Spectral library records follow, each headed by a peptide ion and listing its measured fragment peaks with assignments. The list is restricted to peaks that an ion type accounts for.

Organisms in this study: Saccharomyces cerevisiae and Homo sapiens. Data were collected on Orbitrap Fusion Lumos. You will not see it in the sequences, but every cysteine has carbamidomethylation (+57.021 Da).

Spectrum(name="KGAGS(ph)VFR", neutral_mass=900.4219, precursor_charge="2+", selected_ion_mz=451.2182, mz=[101.1077, 112.0874, 120.0811, 158.0929, 169.0977, 175.1195, 240.1349, 305.1626, 322.1887, 402.2316, 421.2580, 442.7072, 482.2729, 490.2803, 547.3017, 618.3382, 675.3594, 773.3366], intensity=[47, 25, 65, 32, 47, 181, 23, 25, 37, 469, 47, 42, 27, 31, 122, 183, 999, 110], ion=["a1", "immonium R-NH3", "immonium F", "y1-NH3", "b2-NH3", "y1", "b3-NH3", "y2-NH3", "y2", "precursor-H3PO4++", "y3", "precursor-NH3++", "b6-H3PO4", "y4-H3PO4", "y5-H3PO4", "y6-H3PO4", "y7-H3PO4", "y7"])
Certainty: 0.99